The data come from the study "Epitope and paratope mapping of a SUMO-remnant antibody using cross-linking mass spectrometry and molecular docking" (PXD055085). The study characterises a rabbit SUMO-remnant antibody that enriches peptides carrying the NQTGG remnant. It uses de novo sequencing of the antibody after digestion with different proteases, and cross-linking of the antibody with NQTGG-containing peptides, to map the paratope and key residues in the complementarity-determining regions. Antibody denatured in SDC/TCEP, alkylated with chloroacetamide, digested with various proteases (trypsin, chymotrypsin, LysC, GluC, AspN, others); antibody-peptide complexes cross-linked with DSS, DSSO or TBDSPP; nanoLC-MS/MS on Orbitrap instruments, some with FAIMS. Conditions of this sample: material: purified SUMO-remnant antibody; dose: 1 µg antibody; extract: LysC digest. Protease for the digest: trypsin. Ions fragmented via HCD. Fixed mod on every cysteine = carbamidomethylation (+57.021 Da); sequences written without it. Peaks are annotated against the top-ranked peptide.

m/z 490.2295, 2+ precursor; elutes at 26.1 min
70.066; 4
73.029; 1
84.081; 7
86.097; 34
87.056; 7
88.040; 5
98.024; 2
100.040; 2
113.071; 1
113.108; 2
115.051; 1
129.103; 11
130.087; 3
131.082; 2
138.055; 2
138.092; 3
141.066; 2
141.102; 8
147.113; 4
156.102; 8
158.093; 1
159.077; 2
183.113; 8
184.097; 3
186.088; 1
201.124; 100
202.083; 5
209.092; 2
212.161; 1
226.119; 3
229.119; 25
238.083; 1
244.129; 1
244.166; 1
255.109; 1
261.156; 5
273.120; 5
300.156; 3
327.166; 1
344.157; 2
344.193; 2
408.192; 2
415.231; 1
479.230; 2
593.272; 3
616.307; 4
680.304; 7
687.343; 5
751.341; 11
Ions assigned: 147.113 y1 +K | 261.156 y2 +N | 408.192 y3 +M[+15.9949] | 479.230 y4 +A | 593.272 y5 +N | 680.304 y6 +S | 751.341 y7 +A | 229.119 b2 +DL | 300.156 b3 +A | 129.103 y1-H2O | 130.087 y1-NH3 | 244.129 y2-NH3 | 344.193 y3-CH4SO | 415.231 y4-CH4SO | 616.307 y6-CH4SO | 687.343 y7-CH4SO | 88.040 a1 | 201.124 a2 | 131.082 int(AS-CO) | 141.066 int(AS-H2O) | 158.093 int(NA-CO) | 159.077 int(AS) | 186.088 int(NA) | 202.083 int(SN) | 255.109 int(ASN-H2O) | 273.120 int(ASN) | 344.157 int(ASNA) | 84.081 imm(K-NH3) | 86.097 imm(L/I) | 87.056 imm(N)
Assignment: DLASNAM[+15.9949]NK
Match probability: 0.99
Modified residues: oxidation on M7
Theoretical neutral mass: 978.4440 Da
Bonds covered: 7 of 8
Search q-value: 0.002
Order taken from the database: D1-L2